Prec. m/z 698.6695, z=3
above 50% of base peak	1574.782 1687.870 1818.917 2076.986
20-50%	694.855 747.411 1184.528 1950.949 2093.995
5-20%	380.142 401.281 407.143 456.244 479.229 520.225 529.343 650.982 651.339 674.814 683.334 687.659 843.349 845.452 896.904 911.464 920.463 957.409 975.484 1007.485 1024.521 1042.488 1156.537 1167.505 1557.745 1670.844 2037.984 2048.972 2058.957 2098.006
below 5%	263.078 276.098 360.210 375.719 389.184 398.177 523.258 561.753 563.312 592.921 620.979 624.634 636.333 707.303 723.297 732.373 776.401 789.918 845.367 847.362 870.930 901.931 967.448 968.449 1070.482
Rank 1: GSMMLWHNLNYW[Dioxidation]QLLR
How sure: highly likely, 90%
Modifications: dioxidation on W12
Chemical formula: C95H140N26O24S2
Monoisotopic mass: 2092.9975 Da
Precursor mass error: -5.2 ppm
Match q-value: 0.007
From protein: Peroxisomal carnitine O-octanoyltransferase (Crot, Q9DC50)
Organism: Mus musculus
Observed mass: 2092.987 Da
Stretches of unproven order: G1-S2, L14-R16
Fragment matches: 276.098 b3; 401.281 y3; 407.143 b4; 520.225 b5; 529.343 y4; 694.855 y10(2+); 747.411 y5; 843.349 b7; 847.362 b13(2+); 957.409 b8; 975.484 y14(2+); 1007.485 y7-NH3; 1024.521 y7; 1042.488 a9; 1070.482 b9; 1156.537 a10; 1167.505 b10-NH3; 1184.528 b10; 1557.745 y11-NH3; 1574.782 y11; 1670.844 y12-NH3; 1687.870 y12; 1818.917 y13; 2093.995 precursor

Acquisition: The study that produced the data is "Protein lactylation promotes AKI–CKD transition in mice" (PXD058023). The specimen is from Mus musculus. Experimental condition: material: kidney. Protein cleavage by trypsin. Run on timsTOF Pro. Fragments with a clear isotope pattern were recalculated as singly charged ions.